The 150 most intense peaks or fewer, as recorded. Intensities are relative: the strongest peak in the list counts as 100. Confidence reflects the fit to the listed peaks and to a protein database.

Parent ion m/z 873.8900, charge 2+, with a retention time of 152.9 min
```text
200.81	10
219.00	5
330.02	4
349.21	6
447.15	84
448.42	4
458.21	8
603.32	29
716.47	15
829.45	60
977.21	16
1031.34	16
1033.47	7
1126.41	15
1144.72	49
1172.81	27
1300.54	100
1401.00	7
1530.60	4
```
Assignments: 219.00: y(2) +EA, 447.15: y(4) +VE, 603.32: y(6) +GV, 716.47: y(7) +L, 1031.34: b(10), 1144.72: b(11) +L, 1300.54: b(13) +GV, 330.02: y(3)-H2O, 1126.41: b(11)-H2O
Top candidate: AGDTVEEDDVLGVVEEA, probable, 90%
PTMs: none; Molecular formula: C72H115N17O33; Theoretical neutral mass: 1745.7843 Da; Mass error: -10.8 ppm; Intensity explained: 68%; Bond coverage: 4 of 16; Stretches of unproven order: A1-V10, G12-V13, V14-E15, E16-A17

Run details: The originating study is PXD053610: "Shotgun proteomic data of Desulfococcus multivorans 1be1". The biological source of the sample is Desulfococcus multivorans DSM 2059. Experimental condition: strain: 1be1 (DSM 2059); material: cells; extract: whole-cell lysate, tryptic digest (soluble proteins, shotgun). Proteolysis: trypsin. Note that the instrument was Bruker Daltonics amaZon series. Fragments were measured at unit resolution, so match them within 0.5 m/z.